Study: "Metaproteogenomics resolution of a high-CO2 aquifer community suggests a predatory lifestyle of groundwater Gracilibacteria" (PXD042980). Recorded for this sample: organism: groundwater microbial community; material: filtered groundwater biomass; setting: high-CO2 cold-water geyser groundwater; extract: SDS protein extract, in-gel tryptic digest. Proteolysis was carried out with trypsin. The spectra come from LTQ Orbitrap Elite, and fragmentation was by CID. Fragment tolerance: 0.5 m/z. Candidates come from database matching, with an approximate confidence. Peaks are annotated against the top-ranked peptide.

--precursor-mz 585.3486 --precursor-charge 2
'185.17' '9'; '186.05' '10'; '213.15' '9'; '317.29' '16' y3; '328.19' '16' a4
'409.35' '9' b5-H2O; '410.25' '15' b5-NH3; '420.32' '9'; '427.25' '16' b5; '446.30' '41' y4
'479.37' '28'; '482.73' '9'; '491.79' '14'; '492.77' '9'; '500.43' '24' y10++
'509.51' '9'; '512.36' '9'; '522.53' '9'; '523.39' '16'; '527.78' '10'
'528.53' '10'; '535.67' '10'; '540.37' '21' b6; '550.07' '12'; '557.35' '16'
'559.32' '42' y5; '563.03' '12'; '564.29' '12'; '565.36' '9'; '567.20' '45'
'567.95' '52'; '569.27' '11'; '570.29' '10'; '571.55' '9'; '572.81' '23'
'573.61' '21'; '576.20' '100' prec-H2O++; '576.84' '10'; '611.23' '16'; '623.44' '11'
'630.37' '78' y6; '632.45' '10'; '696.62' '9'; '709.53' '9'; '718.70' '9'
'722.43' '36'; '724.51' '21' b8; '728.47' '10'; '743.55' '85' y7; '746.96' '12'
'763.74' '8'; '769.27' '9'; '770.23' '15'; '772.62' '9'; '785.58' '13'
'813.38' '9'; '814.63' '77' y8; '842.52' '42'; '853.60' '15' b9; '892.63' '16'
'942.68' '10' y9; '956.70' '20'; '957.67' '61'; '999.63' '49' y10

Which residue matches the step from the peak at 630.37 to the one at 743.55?
The interval measures 113.18 and matches leucine or isoleucine (L/I), residue mass 113.08.

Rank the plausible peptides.
GIGQAIALELGK, 0.99

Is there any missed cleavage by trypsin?
No, none.